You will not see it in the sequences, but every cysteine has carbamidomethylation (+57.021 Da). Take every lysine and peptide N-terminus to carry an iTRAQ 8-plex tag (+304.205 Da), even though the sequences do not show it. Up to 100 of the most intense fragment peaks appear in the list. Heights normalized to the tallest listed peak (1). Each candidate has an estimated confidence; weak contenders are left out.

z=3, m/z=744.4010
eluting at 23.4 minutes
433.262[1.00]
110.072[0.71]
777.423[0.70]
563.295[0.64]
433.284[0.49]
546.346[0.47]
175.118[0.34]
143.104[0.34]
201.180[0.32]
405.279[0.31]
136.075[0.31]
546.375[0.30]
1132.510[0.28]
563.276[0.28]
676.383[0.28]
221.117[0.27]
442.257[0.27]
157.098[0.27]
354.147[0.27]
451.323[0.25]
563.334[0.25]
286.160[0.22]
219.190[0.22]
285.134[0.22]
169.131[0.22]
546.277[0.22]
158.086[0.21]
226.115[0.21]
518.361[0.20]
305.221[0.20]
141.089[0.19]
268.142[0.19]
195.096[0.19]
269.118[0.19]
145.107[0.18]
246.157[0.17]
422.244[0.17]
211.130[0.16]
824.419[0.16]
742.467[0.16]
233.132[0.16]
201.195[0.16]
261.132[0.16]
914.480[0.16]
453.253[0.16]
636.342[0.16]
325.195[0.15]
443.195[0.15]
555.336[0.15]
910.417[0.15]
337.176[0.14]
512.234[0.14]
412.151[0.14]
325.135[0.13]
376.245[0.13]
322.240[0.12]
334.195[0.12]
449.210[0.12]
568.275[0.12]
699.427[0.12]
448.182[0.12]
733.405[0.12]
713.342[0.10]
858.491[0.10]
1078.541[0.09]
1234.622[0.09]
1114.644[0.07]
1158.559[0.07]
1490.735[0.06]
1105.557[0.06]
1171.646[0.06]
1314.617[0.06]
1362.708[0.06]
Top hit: QLPVQQDGFHTLPYQR
P(correct): 90%
Modified residues: only the fixed ones; Calculated mass: 2230.1802 Da; Share of listed intensity explained: 36%; Bonds covered: 8 of 15; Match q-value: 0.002; Source protein: Disks large-associated protein 3 (Dlgap3, P97838); Organism: Rattus norvegicus; Precursor neutral mass: 2230.181 Da
What each peak is:
110.072: imm. H
136.075: imm. Y
175.118: y1
405.279: a1
433.262: b1
448.182: int QDGF
449.210: y3-NH3
518.361: a2
546.277: y4-NH3
546.346: b2
563.295: y4
676.383: y5
742.467: b4
777.423: y6
914.480: y7

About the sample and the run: The sample was prepared from Rattus norvegicus. The sample: strain: Sprague-Dawley; material: whole brain tissue; time: 24 h after surgery; mixed groups: cecal ligation and puncture sepsis and sham surgery. Proteolysis was carried out with trypsin. For these measurements the instrument was TripleTOF 5600.